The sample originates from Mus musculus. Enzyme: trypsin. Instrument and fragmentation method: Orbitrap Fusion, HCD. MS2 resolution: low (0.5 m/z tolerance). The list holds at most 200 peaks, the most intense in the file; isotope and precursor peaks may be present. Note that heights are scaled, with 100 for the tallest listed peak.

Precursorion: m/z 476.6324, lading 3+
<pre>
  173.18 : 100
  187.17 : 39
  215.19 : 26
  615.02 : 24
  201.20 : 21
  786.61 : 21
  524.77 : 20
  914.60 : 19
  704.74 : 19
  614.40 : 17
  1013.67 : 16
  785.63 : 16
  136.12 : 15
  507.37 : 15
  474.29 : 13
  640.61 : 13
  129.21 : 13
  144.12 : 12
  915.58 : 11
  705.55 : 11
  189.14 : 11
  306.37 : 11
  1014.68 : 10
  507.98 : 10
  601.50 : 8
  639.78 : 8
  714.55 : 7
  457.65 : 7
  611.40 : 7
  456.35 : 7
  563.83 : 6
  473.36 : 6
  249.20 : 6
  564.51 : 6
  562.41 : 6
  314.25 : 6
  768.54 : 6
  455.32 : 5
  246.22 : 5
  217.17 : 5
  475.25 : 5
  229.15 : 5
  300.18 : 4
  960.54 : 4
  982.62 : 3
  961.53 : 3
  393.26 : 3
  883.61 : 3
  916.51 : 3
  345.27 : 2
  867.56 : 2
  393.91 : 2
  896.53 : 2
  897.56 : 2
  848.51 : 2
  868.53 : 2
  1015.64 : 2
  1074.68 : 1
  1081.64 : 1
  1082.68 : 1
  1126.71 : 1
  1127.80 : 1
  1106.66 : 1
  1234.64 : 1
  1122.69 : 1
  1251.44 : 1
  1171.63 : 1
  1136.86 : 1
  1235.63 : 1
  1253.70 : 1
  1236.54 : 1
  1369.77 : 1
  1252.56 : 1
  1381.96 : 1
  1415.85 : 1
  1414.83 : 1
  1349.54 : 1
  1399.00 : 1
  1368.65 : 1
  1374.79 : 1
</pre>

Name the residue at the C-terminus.
Lysine (K).

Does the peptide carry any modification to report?
No modifications to list.

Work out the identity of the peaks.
{"246.22": "y2 +VK", "345.27": "y3 +V", "473.36": "y4 +Q", "601.50": "y5 +K", "785.63": "y7 +AI", "393.26": "y7^2+", "914.60": "y8 +E", "1013.67": "y9 +V", "507.37": "y9^2+", "563.83": "y10^2+ +L", "614.40": "y11^2+ +T", "201.20": "b2 +TV", "129.21": "y1-H2O", "229.15": "y2-NH3", "455.32": "y4-H2O", "456.35": "y4-NH3", "768.54": "y7-NH3", "896.53": "y8-H2O", "173.18": "a2", "915.58": "y8 iso1", "1014.68": "y9 iso1"}

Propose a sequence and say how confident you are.
TVTLVEAIKQVVK
Conf.: 0.99
Runners-up: nothing close

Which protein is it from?
Putative helicase MOV-10 (Mov10, P23249), residues 532 to 544.

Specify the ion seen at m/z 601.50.
m/z 601.50 represents y5, namely the last 5 residues (KQVVK), charge 1+.